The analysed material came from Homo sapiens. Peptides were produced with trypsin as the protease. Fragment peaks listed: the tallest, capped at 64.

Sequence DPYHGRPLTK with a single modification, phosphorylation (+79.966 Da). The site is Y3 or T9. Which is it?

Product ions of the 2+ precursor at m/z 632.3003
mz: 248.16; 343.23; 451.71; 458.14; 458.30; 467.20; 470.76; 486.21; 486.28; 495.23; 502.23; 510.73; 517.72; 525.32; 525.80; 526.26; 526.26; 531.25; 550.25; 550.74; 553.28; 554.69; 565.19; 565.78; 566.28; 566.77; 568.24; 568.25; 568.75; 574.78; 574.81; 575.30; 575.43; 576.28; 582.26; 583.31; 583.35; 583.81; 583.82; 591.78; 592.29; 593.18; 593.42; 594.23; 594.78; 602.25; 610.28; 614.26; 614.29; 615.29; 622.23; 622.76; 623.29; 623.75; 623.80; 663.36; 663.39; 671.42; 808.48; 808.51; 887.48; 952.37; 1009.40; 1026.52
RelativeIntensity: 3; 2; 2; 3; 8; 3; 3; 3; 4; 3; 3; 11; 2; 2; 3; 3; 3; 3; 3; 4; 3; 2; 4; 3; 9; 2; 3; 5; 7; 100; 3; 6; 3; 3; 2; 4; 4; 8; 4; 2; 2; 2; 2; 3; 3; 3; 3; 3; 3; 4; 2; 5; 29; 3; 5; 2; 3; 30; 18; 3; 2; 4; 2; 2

The signal assigned to y4+ at 458.30, y6+ at 671.42 and y7+ at 808.48 is compatible with Y3 and not with T9. The peptide is DPY(ph)HGRPLTK; the site is Y3.

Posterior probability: 0.99
Matched peaks: 458.30 y4+, 671.42 y6+ +GR, 808.48 y7+ +H, 526.26 y8++ +Y(ph), 574.78 y9++ +P, 343.23 y3-H2O+, 565.78 y9-H2O++, 550.74 b9-NH3++, 583.31 parent-H3PO4++, 623.29 parent-H2O++